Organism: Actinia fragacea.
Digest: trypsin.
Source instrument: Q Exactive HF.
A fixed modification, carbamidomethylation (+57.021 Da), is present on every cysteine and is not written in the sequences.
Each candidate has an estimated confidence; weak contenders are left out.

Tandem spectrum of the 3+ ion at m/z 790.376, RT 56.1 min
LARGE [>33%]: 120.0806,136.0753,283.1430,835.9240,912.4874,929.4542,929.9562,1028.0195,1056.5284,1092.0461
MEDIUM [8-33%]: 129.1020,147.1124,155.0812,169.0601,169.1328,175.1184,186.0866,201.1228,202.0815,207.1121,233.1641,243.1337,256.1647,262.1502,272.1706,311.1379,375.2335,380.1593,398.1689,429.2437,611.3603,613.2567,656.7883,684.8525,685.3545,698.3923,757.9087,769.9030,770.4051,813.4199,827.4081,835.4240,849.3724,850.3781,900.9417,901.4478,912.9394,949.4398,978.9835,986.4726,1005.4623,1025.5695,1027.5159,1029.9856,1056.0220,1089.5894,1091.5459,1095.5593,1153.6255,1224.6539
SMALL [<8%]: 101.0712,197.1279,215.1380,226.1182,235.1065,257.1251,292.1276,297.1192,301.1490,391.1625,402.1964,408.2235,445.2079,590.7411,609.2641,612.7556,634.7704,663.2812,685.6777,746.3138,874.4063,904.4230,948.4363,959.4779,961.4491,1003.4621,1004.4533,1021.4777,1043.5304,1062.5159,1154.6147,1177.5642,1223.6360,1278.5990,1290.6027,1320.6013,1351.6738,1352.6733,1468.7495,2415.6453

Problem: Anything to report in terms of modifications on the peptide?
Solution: No modifications to list.

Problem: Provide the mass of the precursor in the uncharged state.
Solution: 2368.106 Da, calculated as (m/z − 1.00728) × 3.

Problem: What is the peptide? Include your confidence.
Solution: FYSFGNGEDQAQIVDSHVISR (confidence 0.99)

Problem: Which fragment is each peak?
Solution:
y1 +R 175.1184
y2 +S 262.1502
y3 +I 375.2335
y5 +HV 611.3603
y6 +S 698.3923
y7 +D 813.4199
y8 +V 912.4874
y9 +I 1025.5695
y10 +Q 1153.6255
y11 +A 1224.6539
y15²⁺ 827.4081
y17²⁺ +GN 912.9394
y18²⁺ +F 986.4726
y19²⁺ +S 1029.9856
b2 +FY 311.1379
b3 +S 398.1689
y17-NH3²⁺ 904.4230
y19-NH3²⁺ 1021.4777
b3-H2O 380.1593
a2 283.1430
SFG internal 292.1276
immonium Q 101.0712
immonium F 120.0806
immonium Y 136.0753
Apparently also in the isolation window: SNVTDLVSSMDPQGK [z=2] - y1 147.1124, b2 202.0815, b3 301.1490, b4 402.1964, y4 429.2437, y8 849.3724, y9 948.4363